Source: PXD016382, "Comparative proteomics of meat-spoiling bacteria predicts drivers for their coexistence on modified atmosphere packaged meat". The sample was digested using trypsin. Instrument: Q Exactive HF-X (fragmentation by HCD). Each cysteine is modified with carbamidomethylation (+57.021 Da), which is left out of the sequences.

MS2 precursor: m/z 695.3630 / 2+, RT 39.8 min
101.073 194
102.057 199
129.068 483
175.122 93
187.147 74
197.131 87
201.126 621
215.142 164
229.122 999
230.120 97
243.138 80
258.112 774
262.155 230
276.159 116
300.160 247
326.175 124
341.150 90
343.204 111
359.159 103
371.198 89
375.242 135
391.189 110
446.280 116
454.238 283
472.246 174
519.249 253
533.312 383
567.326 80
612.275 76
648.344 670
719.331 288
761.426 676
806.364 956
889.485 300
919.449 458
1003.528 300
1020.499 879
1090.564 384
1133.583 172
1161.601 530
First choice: VEASNQLDSALSR
Reliability: very strong, 99%
Theoretical neutral mass: 1388.6896 Da; Mass error: +15.7 ppm; Bonds covered: 11 of 12; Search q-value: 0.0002; Precursor neutral mass: 1388.711 Da; Residues the ladder does not order: V1-E2
Fragment ions: 229.122 [b2] | 761.426 [y7] | 648.344 [y6] | 201.126 [a2] | 1161.601 [y11] | 1090.564 [y10] | 533.312 [y5] | 889.485 [y8] | 1003.528 [y9] | 300.160 [b3] | 262.155 [y2] | 102.057 [immonium E] | 101.073 [immonium Q] | 375.242 [y3] | 446.280 [y4] | 175.122 [y1] | 612.275 [b6-NH3]
Looks chimeric with: GAEITISAEGADEK/2 at m/z 695.85, with 129.068 [b2] | 258.112 [b3] | 276.159 [y2] | 371.198 [b4] | 391.189 [y3] | 472.246 [b5] | 519.249 [y5] | 719.331 [y7] | 806.364 [y8] | 919.449 [y9] | 1020.499 [y10] | 1133.583 [y11]